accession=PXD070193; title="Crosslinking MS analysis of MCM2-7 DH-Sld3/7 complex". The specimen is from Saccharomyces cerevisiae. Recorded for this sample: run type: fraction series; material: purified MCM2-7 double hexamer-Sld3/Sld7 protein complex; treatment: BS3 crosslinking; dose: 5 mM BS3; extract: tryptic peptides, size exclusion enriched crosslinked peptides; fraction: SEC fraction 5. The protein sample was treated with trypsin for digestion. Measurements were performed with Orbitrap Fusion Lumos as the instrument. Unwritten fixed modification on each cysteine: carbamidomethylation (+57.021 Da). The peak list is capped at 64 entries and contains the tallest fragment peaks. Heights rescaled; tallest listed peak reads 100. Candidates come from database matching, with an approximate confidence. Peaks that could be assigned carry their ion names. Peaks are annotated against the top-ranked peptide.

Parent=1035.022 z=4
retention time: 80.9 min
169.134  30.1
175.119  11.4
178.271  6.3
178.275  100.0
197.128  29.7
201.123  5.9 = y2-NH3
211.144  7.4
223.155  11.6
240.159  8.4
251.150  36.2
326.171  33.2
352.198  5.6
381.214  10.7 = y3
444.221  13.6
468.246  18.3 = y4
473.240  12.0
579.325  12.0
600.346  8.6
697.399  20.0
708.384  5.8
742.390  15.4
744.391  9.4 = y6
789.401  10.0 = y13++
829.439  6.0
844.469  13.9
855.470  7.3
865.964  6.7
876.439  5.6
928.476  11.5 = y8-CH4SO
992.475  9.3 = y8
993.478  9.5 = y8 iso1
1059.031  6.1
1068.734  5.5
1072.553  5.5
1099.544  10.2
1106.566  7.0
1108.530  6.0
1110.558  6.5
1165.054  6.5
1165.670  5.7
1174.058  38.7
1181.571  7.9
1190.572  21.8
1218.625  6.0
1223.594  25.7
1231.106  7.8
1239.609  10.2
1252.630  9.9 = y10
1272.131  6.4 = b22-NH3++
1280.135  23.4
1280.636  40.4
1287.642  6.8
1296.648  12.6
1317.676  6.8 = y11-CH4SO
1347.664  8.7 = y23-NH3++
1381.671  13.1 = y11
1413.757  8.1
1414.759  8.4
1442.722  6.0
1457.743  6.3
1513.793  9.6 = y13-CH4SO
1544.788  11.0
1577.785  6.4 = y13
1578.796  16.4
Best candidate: AKHLTNLYLEDKPEHISQDDVLPVEFLTM(ox)YISYAK
Est. probability: 60%
Alternative assignments: another sequence or form (prob. 40%)
Neutral mass: 4136.059 Da